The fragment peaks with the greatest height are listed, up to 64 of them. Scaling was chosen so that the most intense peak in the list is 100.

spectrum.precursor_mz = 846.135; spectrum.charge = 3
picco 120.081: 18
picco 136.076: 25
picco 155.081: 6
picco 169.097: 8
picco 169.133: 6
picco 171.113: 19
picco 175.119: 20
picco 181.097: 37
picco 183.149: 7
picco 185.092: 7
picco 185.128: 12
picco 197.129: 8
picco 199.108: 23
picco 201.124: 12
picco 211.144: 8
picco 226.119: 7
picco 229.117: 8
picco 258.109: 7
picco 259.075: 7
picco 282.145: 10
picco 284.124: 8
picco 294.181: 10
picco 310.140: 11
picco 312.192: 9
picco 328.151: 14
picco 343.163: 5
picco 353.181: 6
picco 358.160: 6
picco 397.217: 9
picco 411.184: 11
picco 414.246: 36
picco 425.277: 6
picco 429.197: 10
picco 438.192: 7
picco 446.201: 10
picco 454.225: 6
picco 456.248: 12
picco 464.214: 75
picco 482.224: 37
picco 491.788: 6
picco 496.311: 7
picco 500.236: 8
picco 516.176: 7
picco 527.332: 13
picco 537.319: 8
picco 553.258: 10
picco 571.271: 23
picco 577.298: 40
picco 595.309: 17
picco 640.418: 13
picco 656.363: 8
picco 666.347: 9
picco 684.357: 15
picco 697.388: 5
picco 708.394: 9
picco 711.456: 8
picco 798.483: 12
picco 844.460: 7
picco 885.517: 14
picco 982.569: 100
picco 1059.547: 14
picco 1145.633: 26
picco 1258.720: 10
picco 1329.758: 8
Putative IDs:
1) (pyro)-QATPTLIPTETAALYPSSALLPAAR, probability 90%
Calculated mass: 2535.3585 Da
Matched intensity: 77%
Backbone bonds with an ion: 15 of 24
Protein: Epithelial splicing regulatory protein 2 (ESRP2, Q9H6T0)
Residues: 591-615
Measured neutral mass: 2535.383 Da
Stretches of unproven order: Q1-T3, P4-T5, P8-A12, P22-A24
Peak identities:
| m/z | ion |
|---|---|
| 175.119 | y1 |
| 414.246 | y4 |
| 527.332 | y5 |
| 640.418 | y6 |
| 711.456 | y7 |
| 798.483 | y8 |
| 885.517 | y9 |
| 982.569 | y10 |
| 491.788 | y10++ |
| 1145.633 | y11 |
| 1258.720 | y12 |
| 1329.758 | y13 |
| 284.124 | b3 |
| 482.224 | b5 |
| 595.309 | b6 |
| 708.394 | b7 |
| 397.217 | y4-NH3 |
| 464.214 | b5-H2O |
| 577.298 | b6-H2O |
| 155.081 | a2 |
| 169.097 | int PA |
| 171.113 | int TP-CO |
| 181.097 | int TP-H2O |
| 183.149 | int IP-CO |
| 185.092 | int PS |
| 185.128 | int AL |
| 199.108 | int TP |
| 211.144 | int IP |
| 294.181 | int PTL-H2O |
| 310.140 | int PTE-H2O |
| 312.192 | int PTL |
| 328.151 | int PTE |
| 343.163 | int PSSA |
| 425.277 | int PTLI |
| 429.197 | int PTET |
| 456.248 | int PSSAL |
| 500.236 | int PTETA |
| 571.271 | int PTETAA |
| 136.076 | imm(Y) |

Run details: organism=Homo sapiens. Experimental condition: material: breast tumour tissue (FFPE) spiked with super-SILAC mix. Tandem mass spectra were obtained by HCD.